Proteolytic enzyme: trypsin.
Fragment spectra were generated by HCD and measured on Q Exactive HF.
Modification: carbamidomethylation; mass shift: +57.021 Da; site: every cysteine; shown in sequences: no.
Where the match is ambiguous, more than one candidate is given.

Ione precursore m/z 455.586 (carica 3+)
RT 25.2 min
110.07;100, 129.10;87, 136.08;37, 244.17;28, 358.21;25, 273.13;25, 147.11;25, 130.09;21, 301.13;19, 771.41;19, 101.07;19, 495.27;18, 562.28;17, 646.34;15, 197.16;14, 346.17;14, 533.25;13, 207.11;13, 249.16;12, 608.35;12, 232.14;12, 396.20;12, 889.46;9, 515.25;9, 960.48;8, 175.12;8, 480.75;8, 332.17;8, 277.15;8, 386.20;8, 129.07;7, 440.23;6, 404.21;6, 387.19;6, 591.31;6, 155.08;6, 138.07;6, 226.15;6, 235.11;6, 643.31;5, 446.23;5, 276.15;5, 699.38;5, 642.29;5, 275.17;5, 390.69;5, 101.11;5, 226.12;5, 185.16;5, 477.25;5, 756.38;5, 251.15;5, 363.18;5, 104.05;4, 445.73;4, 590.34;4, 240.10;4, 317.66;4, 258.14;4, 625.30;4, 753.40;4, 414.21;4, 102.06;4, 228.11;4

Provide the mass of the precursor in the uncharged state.
1363.736 Da, obtained as 3 × (m/z − 1.00728).

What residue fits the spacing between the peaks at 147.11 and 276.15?
Measured gap 129.04 versus residue mass 129.04: a match to glutamate (E).

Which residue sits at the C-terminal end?
Lysine (K).

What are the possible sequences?
KIYADKLEQEK (confidence 99%)

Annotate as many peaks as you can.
[(101.07, "imm Q"), (101.11, "a(1)"), (102.06, "imm E"), (129.10, "y(1)-H2O"), (130.09, "y(1)-NH3"), (136.08, "imm Y"), (147.11, "y(1)"), (258.14, "y(2)-H2O"), (276.15, "y(2)"), (386.20, "y(3)-H2O"), (387.19, "y(3)-NH3"), (404.21, "y(3)"), (480.75, "y(8)²⁺"), (515.25, "y(4)-H2O"), (533.25, "y(4)"), (562.28, "y(9)²⁺"), (591.31, "b(5)"), (646.34, "y(5)"), (889.46, "y(7)"), (960.48, "y(8)")]

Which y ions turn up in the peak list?
y1, y2, y3, y4, y5, y7, y8 and y9.

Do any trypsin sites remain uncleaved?
Missed after K1 and K6; count 2.

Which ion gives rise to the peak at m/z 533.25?
m/z 533.25 is labelled y(4), which refers to the last 4 residues (EQEK), charge 1+.

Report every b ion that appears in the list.
b5.